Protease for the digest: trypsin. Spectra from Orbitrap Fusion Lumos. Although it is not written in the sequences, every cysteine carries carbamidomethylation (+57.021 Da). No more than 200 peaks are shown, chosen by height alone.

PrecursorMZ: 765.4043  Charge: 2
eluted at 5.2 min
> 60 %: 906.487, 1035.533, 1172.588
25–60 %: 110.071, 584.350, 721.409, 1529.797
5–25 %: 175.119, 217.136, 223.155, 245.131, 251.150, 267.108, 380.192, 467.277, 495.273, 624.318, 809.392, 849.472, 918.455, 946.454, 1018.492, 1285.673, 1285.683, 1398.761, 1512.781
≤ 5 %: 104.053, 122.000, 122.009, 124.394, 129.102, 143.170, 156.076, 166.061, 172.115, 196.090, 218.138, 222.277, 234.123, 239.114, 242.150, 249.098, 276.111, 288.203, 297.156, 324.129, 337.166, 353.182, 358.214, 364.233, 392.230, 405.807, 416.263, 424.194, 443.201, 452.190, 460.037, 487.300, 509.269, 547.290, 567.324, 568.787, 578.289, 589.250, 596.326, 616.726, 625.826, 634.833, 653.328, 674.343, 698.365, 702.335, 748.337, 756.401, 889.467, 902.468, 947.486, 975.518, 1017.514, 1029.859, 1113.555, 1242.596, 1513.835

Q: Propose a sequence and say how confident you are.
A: MLLHEGQHPAQLR - firm

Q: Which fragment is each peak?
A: y1 at 175.12, y2 at 288.20, y3 at 416.26, y4 at 487.30, y5 at 584.35, y6 at 721.41, y7 at 849.47, y8 at 906.49, y9 at 1035.53, y10 at 1172.59, y11 at 1285.67, y12 at 1398.76, b2 at 245.13, b3 at 358.21, b4 at 495.27, b5 at 624.32, b7 at 809.39, b8 at 946.45, b11 at 1242.60, y5-NH3 at 567.32, y8-NH3 at 889.47, y9-H2O at 1017.51, y9-H2O++ at 509.27, y10-NH3++ at 578.29, y11-NH3++ at 634.83, a2 at 217.14, a4 at 467.28, a5 at 596.33, a8 at 918.46, precursor-H2O++ at 756.40, precursor at 1529.80, int. LH-CO at 223.16, int. HE-CO at 239.11, int. QL at 242.15, int. HE-H2O at 249.10, int. LH at 251.15, int. HE at 267.11, int. PAQ at 297.16, int. HEG at 324.13, int. LLH at 364.23, int. LHE at 380.19, int. HEGQ at 452.19, imm. M at 104.05, imm. H at 110.07, a2 isotope at 218.14

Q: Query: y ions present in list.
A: y1, y2, y3, y4, y5, y6, y7, y8, y9, y10, y11 and y12.

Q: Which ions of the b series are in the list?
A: b2, b3, b4, b5, b7, b8 and b11.

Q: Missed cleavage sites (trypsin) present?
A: The peptide contains none.

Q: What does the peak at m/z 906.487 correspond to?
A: Ion: y8. m/z: 906.487. Corresponds to the last 8 residues (GQHPAQLR), charge 1+.